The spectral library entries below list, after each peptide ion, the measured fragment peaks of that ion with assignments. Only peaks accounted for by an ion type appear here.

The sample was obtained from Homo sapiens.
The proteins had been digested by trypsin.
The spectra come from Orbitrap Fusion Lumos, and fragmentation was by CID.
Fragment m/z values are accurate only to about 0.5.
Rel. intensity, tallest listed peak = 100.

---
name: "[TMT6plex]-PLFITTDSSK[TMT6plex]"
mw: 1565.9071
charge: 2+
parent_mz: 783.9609
moz: [550.39,1017.63,867.50,587.41,775.07,700.56,980.59,1127.71,440.33,376.26,766.52,665.35,412.35,559.37,801.56,1191.69,1240.76,463.42,902.61,1018.62,672.58]
abundance: [100,88,70,62,57,56,49,36,34,28,26,19,19,19,18,11,11,9,9,8,7]
assignment: ["y3","b7","y6","b3","p-H2O^2+","b4","y7","y8","b2","y1","y5","y4","a2","a3","b5","b9","y9","y2","b6","b7 isotope","a4"]
Posterior probability: 99%